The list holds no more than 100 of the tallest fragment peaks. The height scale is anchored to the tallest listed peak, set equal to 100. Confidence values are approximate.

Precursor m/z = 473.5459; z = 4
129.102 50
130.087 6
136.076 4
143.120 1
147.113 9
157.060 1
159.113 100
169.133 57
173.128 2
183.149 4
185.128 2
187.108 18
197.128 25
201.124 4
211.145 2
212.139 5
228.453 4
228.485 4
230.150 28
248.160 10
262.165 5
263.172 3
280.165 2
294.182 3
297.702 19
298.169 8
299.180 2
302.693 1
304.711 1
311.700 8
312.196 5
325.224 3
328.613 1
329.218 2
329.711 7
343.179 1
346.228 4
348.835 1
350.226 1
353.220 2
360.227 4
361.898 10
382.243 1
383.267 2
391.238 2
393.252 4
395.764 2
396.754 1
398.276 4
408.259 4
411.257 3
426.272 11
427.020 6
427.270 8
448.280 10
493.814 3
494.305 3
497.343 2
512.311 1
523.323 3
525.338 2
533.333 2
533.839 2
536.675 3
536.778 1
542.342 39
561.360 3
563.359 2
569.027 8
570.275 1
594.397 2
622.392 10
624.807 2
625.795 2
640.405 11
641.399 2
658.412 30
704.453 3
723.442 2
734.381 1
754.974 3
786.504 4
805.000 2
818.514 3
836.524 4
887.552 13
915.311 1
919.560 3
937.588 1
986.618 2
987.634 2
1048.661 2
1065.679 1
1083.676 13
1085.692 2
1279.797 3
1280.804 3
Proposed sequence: SVPVTKPVPVTKPITVTK [0.99]
Mods: none; Theoretical neutral mass: 1890.1554 Da; Mass error: -0.5 ppm; Explained intensity: 79%; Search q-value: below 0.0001; Protein: Zinc finger protein 512B (ZNF512B, Q96KM6); Protein positions: 263-280; Organism: Homo sapiens; Measured neutral mass: 1890.154 Da
Assigned peaks: 159.113 a2, 169.133 int. VP-28, 129.102 y1-18, 542.342 y10^2, 658.412 y6, 230.150 y2-18, 197.128 int. VP, 187.108 b2, 887.552 y8, 1083.676 y10, 426.272 int. PVTK, 640.405 y12^2, 248.160 y2, 622.392 int. PVTKPV, 448.280 y4, 361.898 y10^3, 147.113 y1, 569.027 y16^3, 427.270 y12^3, 329.711 y6^2, 427.020 y16^4, 130.087 y1-17, 786.504 y7, 201.124 int. VT, 183.149 int. PI-28, 393.252 int. PVPV, 411.257 int. PITV, 754.974 y14^2, 704.453 y13^2, 523.323 int. PVTKP, 1280.804 y12 M+1, 1279.797 y12, 536.675 y15^3, 493.814 y9^2, 325.224 int. KPV, 294.182 int. PVP, 561.360 y5, 986.618 y9, 173.128 int. VT-28, 533.333 y10-18^2, 329.218 y3-18, 211.145 int. PI, 512.311 int. PITVT, 1065.679 y10-18

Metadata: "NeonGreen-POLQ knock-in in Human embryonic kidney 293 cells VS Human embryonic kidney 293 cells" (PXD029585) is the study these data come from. The sample was prepared from Homo sapiens. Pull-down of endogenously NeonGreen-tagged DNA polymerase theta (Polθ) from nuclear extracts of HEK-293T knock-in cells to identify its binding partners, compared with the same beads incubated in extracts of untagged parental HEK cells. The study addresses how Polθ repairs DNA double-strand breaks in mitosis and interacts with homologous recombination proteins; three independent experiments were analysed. Sample details: strain: HEK-293T; material: nuclear extract; extract: mNeonGreen-Trap immunoprecipitation. Digestion: trypsin. For these measurements the instrument was Orbitrap Exploris 480 and fragmentation was done by HCD.